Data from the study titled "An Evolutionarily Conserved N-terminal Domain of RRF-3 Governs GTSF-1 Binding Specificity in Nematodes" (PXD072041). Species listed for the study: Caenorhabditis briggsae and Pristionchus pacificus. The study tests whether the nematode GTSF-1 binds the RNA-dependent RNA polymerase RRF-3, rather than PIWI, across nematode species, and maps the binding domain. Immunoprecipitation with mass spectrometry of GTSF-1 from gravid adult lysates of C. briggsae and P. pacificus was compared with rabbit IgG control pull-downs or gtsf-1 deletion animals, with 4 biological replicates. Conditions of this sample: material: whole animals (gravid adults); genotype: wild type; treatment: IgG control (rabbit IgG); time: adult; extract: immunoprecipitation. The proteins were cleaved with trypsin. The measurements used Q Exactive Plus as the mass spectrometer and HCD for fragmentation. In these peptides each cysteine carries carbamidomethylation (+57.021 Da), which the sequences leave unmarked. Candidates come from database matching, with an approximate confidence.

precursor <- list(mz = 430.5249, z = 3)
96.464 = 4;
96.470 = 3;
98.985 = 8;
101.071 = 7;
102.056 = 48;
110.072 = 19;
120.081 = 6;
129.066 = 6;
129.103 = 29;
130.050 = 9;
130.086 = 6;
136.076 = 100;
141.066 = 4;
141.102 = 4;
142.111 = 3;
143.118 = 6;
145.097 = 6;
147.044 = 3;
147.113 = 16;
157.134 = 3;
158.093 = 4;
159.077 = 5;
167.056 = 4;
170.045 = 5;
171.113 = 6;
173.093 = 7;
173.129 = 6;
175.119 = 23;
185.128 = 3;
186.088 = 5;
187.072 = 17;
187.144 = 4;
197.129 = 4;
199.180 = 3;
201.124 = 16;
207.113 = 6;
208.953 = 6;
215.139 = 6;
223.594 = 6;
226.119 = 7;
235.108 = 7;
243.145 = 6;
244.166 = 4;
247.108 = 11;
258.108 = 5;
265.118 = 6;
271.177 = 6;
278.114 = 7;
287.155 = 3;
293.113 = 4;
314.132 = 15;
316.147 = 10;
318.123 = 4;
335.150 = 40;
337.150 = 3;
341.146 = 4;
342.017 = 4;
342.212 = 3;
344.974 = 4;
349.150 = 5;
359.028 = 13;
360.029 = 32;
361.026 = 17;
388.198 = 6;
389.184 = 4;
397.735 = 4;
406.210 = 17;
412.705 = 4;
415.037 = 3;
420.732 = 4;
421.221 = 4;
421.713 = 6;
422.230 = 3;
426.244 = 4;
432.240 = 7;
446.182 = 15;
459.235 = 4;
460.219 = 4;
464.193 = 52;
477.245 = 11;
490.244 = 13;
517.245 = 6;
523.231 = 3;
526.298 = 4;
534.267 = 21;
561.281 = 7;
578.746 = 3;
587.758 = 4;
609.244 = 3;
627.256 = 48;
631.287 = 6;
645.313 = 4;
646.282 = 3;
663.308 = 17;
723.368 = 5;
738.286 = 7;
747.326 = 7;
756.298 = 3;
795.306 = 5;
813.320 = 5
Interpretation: KNYAGEYECR
Probability: 99%
Modifications: only the fixed ones
Calculated mass: 1288.5506 Da
Error: +1.7 ppm
Bond coverage: 8 of 9
Neutral mass: 1288.553 Da
Residues the ladder does not order: K1-N2
Assigned peaks: 101.07: int(AG-CO), 102.06: imm. E, 129.07: int(AG), 136.08: imm. Y, 158.09: y1-NH3, 159.08: int(GE-CO), 175.12: y1, 187.07: int(GE), 207.11: int(YA-CO), 223.59: y3-H2O^2, 226.12: b2-NH3, 235.11: int(YA), 243.15: b2, 258.11: int(AGE), 265.12: int(EY-CO), 278.11: int(NY), 293.11: int(EY), 314.13: y4^2, 318.12: y2-NH3, 335.15: y2, 349.15: int(NYA), 388.20: b3-H2O, 389.18: b3-NH3, 406.21: b3, 446.18: y3-H2O, 459.24: b4-H2O, 460.22: b4-NH3, 464.19: y3, 477.25: b4, 517.25: b5-NH3, 534.27: b5, 609.24: y4-H2O, 627.26: y4, 646.28: b6-NH3, 663.31: b6, 738.29: y5-H2O, 756.30: y5, 795.31: y6-H2O, 813.32: y6